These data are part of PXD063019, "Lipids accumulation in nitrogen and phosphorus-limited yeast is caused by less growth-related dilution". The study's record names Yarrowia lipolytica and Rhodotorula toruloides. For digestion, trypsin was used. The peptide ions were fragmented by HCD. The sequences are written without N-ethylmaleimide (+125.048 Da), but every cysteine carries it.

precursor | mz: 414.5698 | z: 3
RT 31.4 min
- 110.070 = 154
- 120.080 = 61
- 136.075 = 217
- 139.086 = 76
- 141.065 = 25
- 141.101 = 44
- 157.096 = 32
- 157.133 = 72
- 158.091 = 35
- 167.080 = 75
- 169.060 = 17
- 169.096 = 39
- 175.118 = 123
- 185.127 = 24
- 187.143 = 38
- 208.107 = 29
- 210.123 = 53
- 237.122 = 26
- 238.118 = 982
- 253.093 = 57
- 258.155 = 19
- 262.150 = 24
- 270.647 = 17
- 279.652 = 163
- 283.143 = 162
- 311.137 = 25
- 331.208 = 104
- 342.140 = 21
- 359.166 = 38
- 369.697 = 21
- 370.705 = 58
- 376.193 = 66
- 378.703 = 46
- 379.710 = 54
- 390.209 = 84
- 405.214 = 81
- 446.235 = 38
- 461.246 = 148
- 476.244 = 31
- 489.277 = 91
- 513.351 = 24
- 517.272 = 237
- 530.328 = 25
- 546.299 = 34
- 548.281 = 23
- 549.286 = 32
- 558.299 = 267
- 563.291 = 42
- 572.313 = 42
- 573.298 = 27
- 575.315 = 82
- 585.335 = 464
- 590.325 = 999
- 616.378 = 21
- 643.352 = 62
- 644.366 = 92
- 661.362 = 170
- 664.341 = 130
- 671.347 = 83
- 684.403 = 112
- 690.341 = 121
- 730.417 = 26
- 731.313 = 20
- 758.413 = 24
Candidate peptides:
* TRLVDVPASQR	secure, 99%
Modified residues: none
Molecular formula: C52H92N18O17
Cleavages seen: 6 of 10
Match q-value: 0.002
Observed mass: 1240.688 Da
Residues whose order the peaks leave open: T1-R2, L3-D5, S9-Q10
Identified fragments:
  175.118 y(1)
  390.209 y(3)
  461.246 y(4)
  558.299 y(5)
  279.652 y(5)++
  258.155 b(2)
  585.335 b(5)
  684.403 b(6)
  158.091 y(1)-NH3
  270.647 y(5)-H2O++